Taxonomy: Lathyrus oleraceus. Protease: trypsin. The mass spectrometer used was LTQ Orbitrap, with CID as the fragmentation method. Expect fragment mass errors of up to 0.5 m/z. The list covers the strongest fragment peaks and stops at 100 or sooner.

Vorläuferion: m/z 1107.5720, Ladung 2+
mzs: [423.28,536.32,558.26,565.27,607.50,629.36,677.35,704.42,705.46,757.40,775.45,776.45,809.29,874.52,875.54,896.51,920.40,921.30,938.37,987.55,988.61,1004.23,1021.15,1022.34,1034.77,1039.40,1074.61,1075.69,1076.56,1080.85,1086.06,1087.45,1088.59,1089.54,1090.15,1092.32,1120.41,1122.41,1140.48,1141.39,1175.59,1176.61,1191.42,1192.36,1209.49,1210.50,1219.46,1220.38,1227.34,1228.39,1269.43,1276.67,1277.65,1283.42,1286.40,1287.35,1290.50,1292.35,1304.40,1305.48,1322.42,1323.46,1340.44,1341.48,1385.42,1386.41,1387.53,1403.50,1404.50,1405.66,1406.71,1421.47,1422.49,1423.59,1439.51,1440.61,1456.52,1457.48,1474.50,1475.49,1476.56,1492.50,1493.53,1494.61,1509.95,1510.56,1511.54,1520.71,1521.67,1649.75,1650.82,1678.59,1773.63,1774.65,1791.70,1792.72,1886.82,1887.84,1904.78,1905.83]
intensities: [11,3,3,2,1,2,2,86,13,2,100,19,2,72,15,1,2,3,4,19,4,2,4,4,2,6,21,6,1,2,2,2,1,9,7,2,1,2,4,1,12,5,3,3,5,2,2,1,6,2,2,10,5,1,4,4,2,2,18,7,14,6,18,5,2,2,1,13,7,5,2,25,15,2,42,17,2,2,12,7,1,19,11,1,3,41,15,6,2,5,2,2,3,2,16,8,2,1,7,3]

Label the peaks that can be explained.
y3 (423.28); y4 (536.32); y6 (704.42); y7 (775.45); y8 (874.52); y9 (987.55); y10 (1074.61); y11 (1175.59); y12 (1276.67); y14 (1520.71); y15 (1649.75); b7 (809.29); b8 (938.37); b9 (1039.40); b10 (1140.48); b11 (1227.34); b12 (1340.44); b13 (1439.51); b14 (1510.56); b16 (1678.59); b17 (1791.70); b18 (1904.78); b8-H2O (920.40); b8-NH3 (921.30); b10-H2O (1122.41); b11-H2O (1209.49); b12-H2O (1322.42); b13-H2O (1421.47); b14-H2O (1492.50); y6 isotope (705.46); y7 isotope (776.45); y8 isotope (875.54); y9 isotope (988.61); y10 isotope (1075.69); b10 isotope (1141.39); y11 isotope (1176.61); b11 isotope (1228.39); y12 isotope (1277.65); b12 isotope (1341.48); b13-H2O isotope (1422.49); b13 isotope (1440.61); b14-H2O isotope (1493.53); b14 isotope (1511.54); y14 isotope (1521.67); y15 isotope (1650.82); b17 isotope (1792.72); b18 isotope (1905.83)

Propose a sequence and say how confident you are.
#1 GVFNFEDETTSIVAPAILYK [0.99]

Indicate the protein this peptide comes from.
Disease resistance response protein Pi49 (KIW84_014353, A0A9D5BMZ2, Pisum sativum), residues 2 to 21.

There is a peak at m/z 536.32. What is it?
m/z 536.32 is identified as y4, representing the last 4 residues (ILYK), charge 1+.

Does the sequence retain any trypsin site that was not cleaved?
None were missed.

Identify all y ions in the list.
y3, y4, y6, y7, y8, y9, y10, y11, y12, y14 and y15.